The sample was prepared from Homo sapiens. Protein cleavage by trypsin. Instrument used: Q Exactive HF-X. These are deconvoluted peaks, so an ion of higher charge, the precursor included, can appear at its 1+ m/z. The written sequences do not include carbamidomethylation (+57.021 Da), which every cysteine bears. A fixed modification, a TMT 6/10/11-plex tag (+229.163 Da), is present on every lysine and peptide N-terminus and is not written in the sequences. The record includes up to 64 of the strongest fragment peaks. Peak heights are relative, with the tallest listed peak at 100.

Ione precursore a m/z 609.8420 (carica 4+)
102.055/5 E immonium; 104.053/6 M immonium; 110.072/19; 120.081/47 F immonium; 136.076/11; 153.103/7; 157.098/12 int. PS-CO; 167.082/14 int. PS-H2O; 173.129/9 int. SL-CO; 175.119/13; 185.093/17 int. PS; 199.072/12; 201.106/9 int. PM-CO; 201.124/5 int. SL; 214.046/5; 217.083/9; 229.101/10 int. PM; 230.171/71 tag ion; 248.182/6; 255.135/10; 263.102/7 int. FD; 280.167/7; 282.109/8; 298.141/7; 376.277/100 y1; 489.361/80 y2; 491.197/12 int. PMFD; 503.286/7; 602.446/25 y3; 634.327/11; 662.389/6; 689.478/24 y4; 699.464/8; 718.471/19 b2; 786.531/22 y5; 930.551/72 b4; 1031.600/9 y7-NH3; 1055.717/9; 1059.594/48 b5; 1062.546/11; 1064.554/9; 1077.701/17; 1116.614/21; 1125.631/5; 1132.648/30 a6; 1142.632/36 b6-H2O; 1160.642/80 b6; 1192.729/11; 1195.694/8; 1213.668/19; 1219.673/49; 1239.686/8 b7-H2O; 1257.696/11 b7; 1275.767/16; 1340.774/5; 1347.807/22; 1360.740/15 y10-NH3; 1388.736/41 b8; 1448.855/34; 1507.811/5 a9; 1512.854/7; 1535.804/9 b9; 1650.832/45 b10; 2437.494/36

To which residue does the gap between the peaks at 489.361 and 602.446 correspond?
A residue mass of 113.084, that of leucine or isoleucine (L/I), matches the observed gap of 113.085.

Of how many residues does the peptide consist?
Residues: 15.

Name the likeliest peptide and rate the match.
MKPDETPMFDPSLLK
P(correct): 99%
Competing matches: -

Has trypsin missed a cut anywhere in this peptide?
Zero missed sites.